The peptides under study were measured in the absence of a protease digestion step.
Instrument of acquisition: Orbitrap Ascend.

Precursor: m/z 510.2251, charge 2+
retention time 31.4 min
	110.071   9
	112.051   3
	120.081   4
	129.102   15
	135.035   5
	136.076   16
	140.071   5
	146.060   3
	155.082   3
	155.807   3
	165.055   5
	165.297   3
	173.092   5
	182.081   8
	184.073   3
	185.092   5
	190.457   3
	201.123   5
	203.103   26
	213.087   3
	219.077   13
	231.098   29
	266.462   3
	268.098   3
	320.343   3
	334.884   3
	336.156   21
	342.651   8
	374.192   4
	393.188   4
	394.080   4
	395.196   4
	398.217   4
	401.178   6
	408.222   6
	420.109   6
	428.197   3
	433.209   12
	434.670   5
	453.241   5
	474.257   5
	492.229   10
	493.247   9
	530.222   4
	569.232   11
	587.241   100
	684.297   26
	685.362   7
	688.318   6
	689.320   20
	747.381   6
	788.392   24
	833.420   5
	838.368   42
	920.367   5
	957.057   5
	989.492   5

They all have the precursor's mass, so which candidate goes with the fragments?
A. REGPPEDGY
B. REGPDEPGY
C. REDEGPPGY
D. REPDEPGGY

Option C.

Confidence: very high
Peak identities: 182.081 (y1); 336.156 (y3); 433.209 (y4); 401.178 (b3); 530.222 (b4); 587.241 (b5); 684.297 (b6); 342.651 (b6^2+); 838.368 (b8); 569.232 (b5-H2O); 155.082 (GP internal); 136.076 (imm Y)